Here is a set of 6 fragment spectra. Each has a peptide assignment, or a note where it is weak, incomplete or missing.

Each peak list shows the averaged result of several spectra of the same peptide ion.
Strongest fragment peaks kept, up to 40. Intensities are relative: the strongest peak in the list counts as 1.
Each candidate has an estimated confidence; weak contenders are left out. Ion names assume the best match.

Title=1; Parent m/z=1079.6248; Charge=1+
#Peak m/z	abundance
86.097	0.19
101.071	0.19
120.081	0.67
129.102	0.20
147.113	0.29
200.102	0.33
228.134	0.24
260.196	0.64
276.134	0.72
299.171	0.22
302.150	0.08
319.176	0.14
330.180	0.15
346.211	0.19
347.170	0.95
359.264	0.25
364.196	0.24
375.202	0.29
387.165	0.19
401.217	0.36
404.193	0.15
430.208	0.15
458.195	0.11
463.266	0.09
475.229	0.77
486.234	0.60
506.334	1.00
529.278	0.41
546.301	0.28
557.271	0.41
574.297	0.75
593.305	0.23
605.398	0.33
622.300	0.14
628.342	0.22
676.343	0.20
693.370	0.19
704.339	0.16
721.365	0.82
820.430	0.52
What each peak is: 86.097 (L/I immonium), 101.071 (a2), 120.081 (F immonium), 129.102 (y1-H2O), 147.113 (y1), 200.102 (internal-AQ), 228.134 (internal-QV), 260.196 (y2), 276.134 (b3), 299.171 (internal-AQV), 319.176 (a4), 346.211 (internal-VFV), 347.170 (b4), 359.264 (y3), 375.202 (internal-QVF), 404.193 (internal-GFAQ), 475.229 (b5), 506.334 (y4), 546.301 (a6), 557.271 (b6-NH3), 574.297 (b6), 605.398 (y5), 693.370 (a7), 704.339 (b7-NH3), 721.365 (b7), 820.430 (b8)
Likeliest peptide: AGFAQVFVLK (near certain, 99%)
Formula: C53H82N12O12
Monoisotopic mass: 1078.6175 Da

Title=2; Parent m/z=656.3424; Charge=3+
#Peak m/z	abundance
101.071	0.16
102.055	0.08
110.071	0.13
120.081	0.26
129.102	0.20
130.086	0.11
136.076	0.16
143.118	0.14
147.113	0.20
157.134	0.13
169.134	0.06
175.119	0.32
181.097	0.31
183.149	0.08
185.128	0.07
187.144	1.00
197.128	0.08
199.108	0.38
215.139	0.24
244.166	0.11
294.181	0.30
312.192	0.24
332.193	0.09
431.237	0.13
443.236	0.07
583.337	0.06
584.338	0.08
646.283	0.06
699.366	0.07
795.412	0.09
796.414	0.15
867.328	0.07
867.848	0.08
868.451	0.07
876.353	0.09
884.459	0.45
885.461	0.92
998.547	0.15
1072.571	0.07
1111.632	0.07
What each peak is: 101.071 (Q immonium), 110.071 (H immonium), 157.134 (a2), 175.119 (y1), 185.128 (b2), 431.237 (y3), 998.547 (y9-NH3), 1072.571 (y10)
Likeliest peptide: ALGIAGQM[+15.9949]HGATLLDAQQR (toss-up, 60%)

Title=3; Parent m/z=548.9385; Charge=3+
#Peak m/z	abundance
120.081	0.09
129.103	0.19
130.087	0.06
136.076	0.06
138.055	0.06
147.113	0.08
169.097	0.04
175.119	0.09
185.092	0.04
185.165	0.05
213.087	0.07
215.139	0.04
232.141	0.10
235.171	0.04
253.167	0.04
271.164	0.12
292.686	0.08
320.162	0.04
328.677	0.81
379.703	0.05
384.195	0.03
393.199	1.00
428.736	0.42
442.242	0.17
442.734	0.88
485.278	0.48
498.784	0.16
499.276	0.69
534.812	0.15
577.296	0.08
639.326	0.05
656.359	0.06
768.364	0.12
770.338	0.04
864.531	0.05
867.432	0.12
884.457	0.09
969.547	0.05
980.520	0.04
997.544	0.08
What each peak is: 175.119 (y1), 577.296 (y5)
Likeliest peptide: AM[+15.9949]TQHLQEISESVR (toss-up, 60%)

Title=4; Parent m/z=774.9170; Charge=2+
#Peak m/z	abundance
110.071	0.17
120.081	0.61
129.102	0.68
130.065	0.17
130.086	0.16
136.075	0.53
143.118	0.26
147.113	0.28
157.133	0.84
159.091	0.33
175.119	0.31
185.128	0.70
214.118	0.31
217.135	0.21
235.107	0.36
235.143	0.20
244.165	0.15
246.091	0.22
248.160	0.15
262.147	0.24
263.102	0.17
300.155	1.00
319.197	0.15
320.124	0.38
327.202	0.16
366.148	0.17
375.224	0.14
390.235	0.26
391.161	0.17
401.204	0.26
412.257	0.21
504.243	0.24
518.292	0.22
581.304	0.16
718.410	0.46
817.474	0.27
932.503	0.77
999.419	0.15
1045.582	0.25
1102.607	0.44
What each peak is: 120.081 (F immonium), 129.102 (y1-H2O), 130.086 (y1-NH3), 147.113 (y1), 157.133 (a2), 185.128 (b2), 235.107 (internal-DF-CO), 248.160 (y2), 263.102 (internal-DF), 300.155 (b3), 319.197 (y3), 320.124 (internal-DFG), 390.235 (y4), 504.243 (b5), 518.292 (y5), 718.410 (y7), 817.474 (y8), 932.503 (y9), 1045.582 (y10), 1102.607 (y11)
Likeliest peptide: ALDFGIDVSIQAATK (near certain, 99%)
Formula: C69H113N17O23
Monoisotopic mass: 1547.8195 Da

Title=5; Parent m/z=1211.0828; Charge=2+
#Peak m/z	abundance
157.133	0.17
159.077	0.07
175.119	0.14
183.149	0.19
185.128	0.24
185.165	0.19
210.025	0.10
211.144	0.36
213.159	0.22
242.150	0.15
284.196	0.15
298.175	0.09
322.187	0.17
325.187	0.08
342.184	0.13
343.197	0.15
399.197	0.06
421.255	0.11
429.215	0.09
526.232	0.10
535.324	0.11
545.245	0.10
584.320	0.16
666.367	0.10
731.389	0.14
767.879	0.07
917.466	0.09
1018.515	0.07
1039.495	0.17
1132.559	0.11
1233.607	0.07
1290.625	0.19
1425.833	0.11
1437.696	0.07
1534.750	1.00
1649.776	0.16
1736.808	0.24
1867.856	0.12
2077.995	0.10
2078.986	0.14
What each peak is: 157.133 (a2), 175.119 (y1), 185.128 (b2), 242.150 (b3), 322.187 (y2), 325.187 (b4-H2O), 342.184 (internal-PLM), 343.197 (b4), 421.255 (y3), 429.215 (internal-PLMS), 535.324 (b6-H2O), 584.320 (y4), 666.367 (b7-H2O), 731.389 (y5), 917.466 (y6), 1018.515 (y7)
Likeliest peptide: ALGTPLMSDPFGTN[+0.9840]TWFYVFR (near certain, 99%)
Formula: C115H161N25O31S
Monoisotopic mass: 2420.1511 Da

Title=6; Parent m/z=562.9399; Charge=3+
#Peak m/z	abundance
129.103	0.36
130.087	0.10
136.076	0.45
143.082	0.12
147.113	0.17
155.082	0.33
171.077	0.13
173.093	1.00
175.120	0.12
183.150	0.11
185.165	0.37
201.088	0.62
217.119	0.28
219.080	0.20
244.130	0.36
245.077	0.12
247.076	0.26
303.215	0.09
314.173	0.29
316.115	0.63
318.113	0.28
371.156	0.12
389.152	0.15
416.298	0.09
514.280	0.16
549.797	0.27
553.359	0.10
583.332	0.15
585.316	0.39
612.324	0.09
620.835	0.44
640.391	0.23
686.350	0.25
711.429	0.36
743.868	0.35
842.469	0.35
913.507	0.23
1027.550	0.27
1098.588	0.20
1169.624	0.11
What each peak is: 129.103 (y1-H2O), 130.087 (y1-NH3), 143.082 (internal-AA), 147.113 (y1), 173.093 (a2), 201.088 (b2), 219.080 (internal-DM-CO), 245.077 (internal-ED), 247.076 (internal-DM), 303.215 (y2), 316.115 (b3), 318.113 (internal-DMA), 389.152 (internal-DMAA), 416.298 (y3), 514.280 (y9^2), 549.797 (y10^2), 553.359 (y4), 585.316 (y11^2), 612.324 (y12-NH3^2), 620.835 (y12^2), 640.391 (y5), 686.350 (y13^2), 711.429 (y6), 743.868 (y14^2), 842.469 (y7), 913.507 (y8), 1027.550 (y9), 1098.588 (y10), 1169.624 (y11)
Likeliest peptide: AEDMAAANAMASHLRK (near certain, 99%)
Formula: C68H115N23O23S2
Monoisotopic mass: 1685.7978 Da

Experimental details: Sample source (organism): Escherichia coli. Peptides were fragmented with HCD.